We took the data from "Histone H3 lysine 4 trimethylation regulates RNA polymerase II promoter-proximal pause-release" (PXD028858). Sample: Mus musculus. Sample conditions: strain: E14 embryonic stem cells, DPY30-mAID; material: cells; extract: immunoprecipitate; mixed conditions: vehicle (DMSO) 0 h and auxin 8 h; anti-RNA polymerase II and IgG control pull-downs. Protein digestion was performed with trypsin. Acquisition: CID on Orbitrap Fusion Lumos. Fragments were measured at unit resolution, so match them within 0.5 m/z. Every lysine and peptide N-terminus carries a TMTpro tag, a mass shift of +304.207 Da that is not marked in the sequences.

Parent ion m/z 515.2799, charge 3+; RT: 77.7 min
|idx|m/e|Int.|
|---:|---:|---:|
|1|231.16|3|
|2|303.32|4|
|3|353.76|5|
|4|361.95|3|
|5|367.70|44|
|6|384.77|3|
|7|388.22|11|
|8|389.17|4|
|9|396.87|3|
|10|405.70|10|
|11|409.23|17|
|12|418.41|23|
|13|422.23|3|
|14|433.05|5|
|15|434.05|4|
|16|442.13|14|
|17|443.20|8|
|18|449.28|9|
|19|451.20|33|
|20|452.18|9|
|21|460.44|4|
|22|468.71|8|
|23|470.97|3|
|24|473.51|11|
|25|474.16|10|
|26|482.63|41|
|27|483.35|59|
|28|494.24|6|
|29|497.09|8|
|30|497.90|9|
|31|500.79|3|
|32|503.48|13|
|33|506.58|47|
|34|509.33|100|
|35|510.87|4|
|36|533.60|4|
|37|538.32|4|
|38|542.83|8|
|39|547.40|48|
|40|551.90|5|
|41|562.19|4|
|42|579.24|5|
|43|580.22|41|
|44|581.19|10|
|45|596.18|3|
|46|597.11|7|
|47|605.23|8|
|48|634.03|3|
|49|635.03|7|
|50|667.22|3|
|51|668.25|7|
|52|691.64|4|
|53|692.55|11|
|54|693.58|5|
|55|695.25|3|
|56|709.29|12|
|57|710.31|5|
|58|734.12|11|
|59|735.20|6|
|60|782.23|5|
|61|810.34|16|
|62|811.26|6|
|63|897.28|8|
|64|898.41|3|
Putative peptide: HYQ[Deamidated]TEEK, probability 99%
PTMs: deamidation on Q3; Formula: C56[13C]14H108N12[15N]4O22; Intensity explained: 58%; Bonds covered: 6 of 6; Source protein: General transcription factor IIF subunit 2 (Gtf2f2, Q8R0A0); Residues: 241-247
Peaks accounted for: 451.20 y1 | 580.22 y2 | 709.29 y3 | 810.34 y4 | 405.70 y4++ | 442.13 b1 | 605.23 b2 | 734.12 b3 | 367.70 b3++ | 418.41 b4++ | 482.63 b5++ | 547.40 b6++ | 409.23 b4-H2O++ | 474.16 b5-NH3++ or b5-H2O++ | 509.33 precursor-H2O+++ | 452.18 y1 M+1 | 581.19 y2 M+1 | 710.31 y3 M+1 | 735.20 b3 M+1 | 811.26 y4 M+1